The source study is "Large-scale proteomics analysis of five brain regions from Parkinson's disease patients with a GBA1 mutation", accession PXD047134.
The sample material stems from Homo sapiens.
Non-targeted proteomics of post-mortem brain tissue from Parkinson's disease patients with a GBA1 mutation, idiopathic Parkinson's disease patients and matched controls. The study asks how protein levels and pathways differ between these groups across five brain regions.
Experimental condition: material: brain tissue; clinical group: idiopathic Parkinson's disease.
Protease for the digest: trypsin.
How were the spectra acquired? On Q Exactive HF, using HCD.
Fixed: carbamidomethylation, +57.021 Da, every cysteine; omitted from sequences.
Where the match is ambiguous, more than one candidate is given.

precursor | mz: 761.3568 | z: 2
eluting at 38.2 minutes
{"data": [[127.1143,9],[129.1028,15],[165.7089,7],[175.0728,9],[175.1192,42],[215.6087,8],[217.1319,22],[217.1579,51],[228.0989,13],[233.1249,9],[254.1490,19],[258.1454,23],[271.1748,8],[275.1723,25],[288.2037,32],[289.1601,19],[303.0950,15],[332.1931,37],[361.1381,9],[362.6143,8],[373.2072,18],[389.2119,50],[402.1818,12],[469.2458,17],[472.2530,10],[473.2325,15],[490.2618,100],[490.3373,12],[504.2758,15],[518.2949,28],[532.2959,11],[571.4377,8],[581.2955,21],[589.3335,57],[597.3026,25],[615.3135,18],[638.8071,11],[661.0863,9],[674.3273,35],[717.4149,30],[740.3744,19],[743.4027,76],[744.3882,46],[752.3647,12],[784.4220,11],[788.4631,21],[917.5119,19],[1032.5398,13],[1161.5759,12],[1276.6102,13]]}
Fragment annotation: 175.12: y1 +R, 288.20: y2 +I, 518.29: y4 +ET, 589.33: y5 +A, 788.46: y7 +AK, 917.51: y8 +E, 1032.54: y9 +D, 1161.58: y10 +E, 581.30: y10²⁺, 1276.61: y11 +N[Deamidated], 638.81: y11²⁺, 674.33: y12²⁺ +A, 175.07: b2 +SS, 361.14: b4 +AN[Deamidated], 271.17: y2-NH3, 228.10: b3-H2O, 752.36: parent-H2O²⁺
Putative peptide: SSAN[Deamidated]EDEAKAETIR, 0.99
Modified residues: deamidation on N4
Chemical formula: C60H100N18O28
Theoretical neutral mass: 1520.6954 Da
Mass error: +2.4 ppm
Share of listed intensity explained: 32%
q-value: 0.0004
Source protein: Synapsin-2 (SYN2, Q92777)
Protein positions: 557-570
Organism: Homo sapiens